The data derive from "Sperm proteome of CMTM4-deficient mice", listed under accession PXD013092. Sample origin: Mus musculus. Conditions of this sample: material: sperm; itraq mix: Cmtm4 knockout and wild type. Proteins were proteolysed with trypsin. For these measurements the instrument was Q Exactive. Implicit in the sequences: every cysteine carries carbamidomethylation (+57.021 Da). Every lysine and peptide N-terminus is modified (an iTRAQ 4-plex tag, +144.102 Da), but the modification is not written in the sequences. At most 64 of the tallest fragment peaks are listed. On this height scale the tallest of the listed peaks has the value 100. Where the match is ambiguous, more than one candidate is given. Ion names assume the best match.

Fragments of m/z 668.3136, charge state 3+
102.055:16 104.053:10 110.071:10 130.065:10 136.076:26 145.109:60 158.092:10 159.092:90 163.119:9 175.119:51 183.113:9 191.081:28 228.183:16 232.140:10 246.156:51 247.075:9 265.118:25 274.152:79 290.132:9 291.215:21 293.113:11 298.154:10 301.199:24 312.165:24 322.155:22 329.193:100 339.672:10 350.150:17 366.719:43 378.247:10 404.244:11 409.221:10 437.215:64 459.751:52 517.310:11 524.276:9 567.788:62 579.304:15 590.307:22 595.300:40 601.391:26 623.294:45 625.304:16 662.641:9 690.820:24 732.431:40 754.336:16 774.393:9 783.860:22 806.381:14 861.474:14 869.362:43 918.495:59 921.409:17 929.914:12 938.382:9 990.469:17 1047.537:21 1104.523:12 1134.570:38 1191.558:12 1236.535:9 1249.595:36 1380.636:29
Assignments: y1 = 175.119, y2 = 232.140, y3 = 329.193, y4 = 601.391, y4++ = 301.199, y5 = 732.431, y5++ = 366.719, y6 = 861.474, y7 = 918.495, y7++ = 459.751, y8 = 1047.537, y8++ = 524.276, y9 = 1134.570, y9++ = 567.788, y10 = 1249.595, y10++ = 625.304, y11 = 1380.636, y11++ = 690.820, y12++ = 783.860, b1 = 274.152, b2 = 437.215, b3 = 623.294, b4 = 754.336, b5 = 869.362, y1-NH3 = 158.092, y3-NH3 = 312.165, b6-H2O = 938.382, a1 = 246.156, a2 = 409.221, a3 = 595.300, p-NH3+++ = 662.641, MD internal = 247.075, YW-CO internal = 322.155, YW internal = 350.150, MK internal = 404.244, GEMK internal = 590.307, immonium E = 102.055, immonium M = 104.053, immonium Y = 136.076, immonium W = 159.092, whole tag = 145.109
Rank 1: EYWMDSEGEMKPGR
Est. probability: 0.99
Theoretical neutral mass: 2001.9168 Da
Precursor mass error: +1.1 ppm
Intensity explained: 82%
Bond coverage: 13 of 13
From protein: Activated RNA polymerase II transcriptional coactivator p15 (Sub1, P11031)
Residues: 87-100
Taxon: Mus musculus
Neutral mass: 2001.919 Da